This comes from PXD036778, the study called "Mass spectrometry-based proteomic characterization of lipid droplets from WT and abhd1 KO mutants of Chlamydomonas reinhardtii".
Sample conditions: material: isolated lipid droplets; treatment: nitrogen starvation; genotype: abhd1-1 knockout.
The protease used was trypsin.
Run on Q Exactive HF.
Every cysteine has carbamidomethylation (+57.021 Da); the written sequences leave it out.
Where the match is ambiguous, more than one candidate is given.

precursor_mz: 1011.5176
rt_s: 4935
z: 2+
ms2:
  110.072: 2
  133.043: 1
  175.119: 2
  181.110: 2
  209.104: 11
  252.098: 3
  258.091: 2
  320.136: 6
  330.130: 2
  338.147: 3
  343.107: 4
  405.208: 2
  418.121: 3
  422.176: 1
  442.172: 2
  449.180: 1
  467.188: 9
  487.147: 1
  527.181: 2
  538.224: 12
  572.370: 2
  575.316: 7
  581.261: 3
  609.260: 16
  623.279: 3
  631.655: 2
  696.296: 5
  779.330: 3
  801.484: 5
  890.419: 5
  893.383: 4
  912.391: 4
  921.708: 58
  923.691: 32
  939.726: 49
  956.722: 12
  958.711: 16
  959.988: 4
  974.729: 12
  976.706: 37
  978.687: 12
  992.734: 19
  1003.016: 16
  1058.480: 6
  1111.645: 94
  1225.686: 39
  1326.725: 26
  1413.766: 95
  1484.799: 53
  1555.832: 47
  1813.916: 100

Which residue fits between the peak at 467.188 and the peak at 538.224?
Measured gap 71.036 versus residue mass 71.037: a match to alanine (A).

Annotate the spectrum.
y1 175.119; y3 405.208; y5 575.316; y7 801.484; y10 1111.645; y11 1225.686; y12 1326.725; y13 1413.766; y14 1484.799; y15 1555.832; y17 1813.916; b2 209.104; b3 338.147; b4 467.188; b5 538.224; b6 609.260; b7 696.296; b3-H2O 320.136; b4-H2O 449.180; b8-H2O 779.330; b9-H2O 893.383; a2 181.110; precursor-NH3^2 1003.016; int AEE 330.130; immonium H 110.072

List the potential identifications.
HAEEAASTNPNVILAVTER
Confidence: confident

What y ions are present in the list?
y1, y3, y5, y7, y10, y11, y12, y13, y14, y15 and y17.

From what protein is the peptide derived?
AB hydrolase-1 domain-containing protein (CHLRE_12g532200v5, A0A2K3D4X5), residues 420 to 438.

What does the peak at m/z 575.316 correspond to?
The ion y5 gives the peak at m/z 575.316; it corresponds to the last 5 residues (AVTER), charge 1+.

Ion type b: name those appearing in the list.
b2, b3, b4, b5, b6 and b7.